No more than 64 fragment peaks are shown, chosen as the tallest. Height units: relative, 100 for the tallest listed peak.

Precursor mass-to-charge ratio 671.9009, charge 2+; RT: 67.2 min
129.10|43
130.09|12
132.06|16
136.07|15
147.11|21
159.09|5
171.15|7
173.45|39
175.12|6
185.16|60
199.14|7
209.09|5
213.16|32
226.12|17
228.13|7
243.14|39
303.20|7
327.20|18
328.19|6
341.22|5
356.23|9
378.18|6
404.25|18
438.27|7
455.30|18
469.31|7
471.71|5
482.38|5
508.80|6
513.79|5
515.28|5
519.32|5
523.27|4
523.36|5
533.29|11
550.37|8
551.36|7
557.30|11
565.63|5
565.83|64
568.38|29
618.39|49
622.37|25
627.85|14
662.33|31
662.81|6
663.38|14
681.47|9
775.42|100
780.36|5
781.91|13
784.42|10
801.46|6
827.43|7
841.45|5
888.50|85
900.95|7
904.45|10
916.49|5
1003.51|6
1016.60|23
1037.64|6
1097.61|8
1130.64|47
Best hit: VINKIIEETGVK, firm
Chemical formula: C60H107N15O19
Calculated monoisotopic mass: 1341.7868 Da
Backbone bonds with an ion: 11 of 11
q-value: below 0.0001
Stretches of unproven order: none
Peak labels: 129.10 = y1-H2O, 130.09 = y1-NH3, 147.11 = y1, 185.16 = a2, 213.16 = b2, 228.13 = int IN, 243.14 = int NK, 303.20 = y3, 327.20 = b3, 356.23 = int INK, 404.25 = y4, 438.27 = b4-NH3, 455.30 = b4, 469.31 = int INKI, 508.80 = y9++, 515.28 = y5-H2O, 533.29 = y5, 550.37 = b5-H2O, 551.36 = b5-NH3, 557.30 = y10-NH3++, 565.83 = y10++, 568.38 = b5, 622.37 = y11++, 662.33 = y6, 663.38 = precursor-NH3++, 681.47 = b6, 775.42 = y7, 888.50 = y8, 1016.60 = y9, 1097.61 = b10, 1130.64 = y10

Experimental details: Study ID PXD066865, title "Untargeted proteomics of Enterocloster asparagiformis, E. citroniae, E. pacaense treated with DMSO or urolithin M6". Experimental condition: material: cell lysate; treatment: vehicle (DMSO); time: 4 h. The proteins had been digested by trypsin. Instrument used: Orbitrap Fusion.